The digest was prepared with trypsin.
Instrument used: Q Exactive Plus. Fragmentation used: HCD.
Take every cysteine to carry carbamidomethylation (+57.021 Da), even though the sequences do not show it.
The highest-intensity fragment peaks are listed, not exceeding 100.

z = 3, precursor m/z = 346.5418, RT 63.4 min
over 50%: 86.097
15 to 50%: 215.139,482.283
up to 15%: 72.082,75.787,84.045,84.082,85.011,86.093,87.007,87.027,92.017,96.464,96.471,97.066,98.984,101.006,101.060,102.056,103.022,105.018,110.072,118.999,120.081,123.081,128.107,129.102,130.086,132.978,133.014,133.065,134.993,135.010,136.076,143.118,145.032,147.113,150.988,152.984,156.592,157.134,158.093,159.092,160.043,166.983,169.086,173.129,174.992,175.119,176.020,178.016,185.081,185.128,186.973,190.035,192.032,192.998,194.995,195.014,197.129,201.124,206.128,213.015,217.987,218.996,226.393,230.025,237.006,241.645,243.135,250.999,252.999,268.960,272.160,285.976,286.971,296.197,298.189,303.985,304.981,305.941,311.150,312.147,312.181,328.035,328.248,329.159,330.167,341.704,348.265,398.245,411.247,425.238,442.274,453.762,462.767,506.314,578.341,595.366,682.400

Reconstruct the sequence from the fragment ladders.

The precursor's neutral mass is 1036.604 Da, given m/z 346.5418 and charge 3+.

For the y series, read from the C-terminus and start from water plus a proton (19.018):
y1 175.119: +156.101 = R
y2 312.181: +137.062 = H
y3 411.247: +99.066 = V
y4 482.283: +71.036 = A
y5 595.366: +113.083 = L/I
y6 682.400: +87.034 = S
Step from the last y ion to MH+: 355.21 = a stretch that the mass alone does not identify

Result: (355.21 Da)SLAVHR, incomplete where a mass is shown. L stands for leucine or isoleucine, which have the same mass.

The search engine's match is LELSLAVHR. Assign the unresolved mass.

Gap 355.21 -> LEL (355.211)
Whole peptide: calculated 1036.603 Da, measured 1036.604.

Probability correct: 0.99
Peak annotations: y1+ 175.119, y2+ 312.181, y2++ 156.592, y3+ 411.247, y3++ 206.128, y4+ 482.283, y4++ 241.645, y5+ 595.366, y5++ 298.189, y6+ 682.400, y6++ 341.704, y7++ 398.245, y8++ 462.767, b2+ 243.135, y1-NH3+ 158.093, y5-NH3+ 578.341, y8-H2O++ 453.762, b4-H2O+ 425.238, a2+ 215.139, int. LA-CO 157.134, int. LS-CO 173.129, int. LA 185.128, int. LS 201.124, int. SLA 272.160, int. ELS 330.167, imm. V 72.082, imm. E-H2O 84.045, imm. L/I 86.097, imm. E 102.056, imm. H 110.072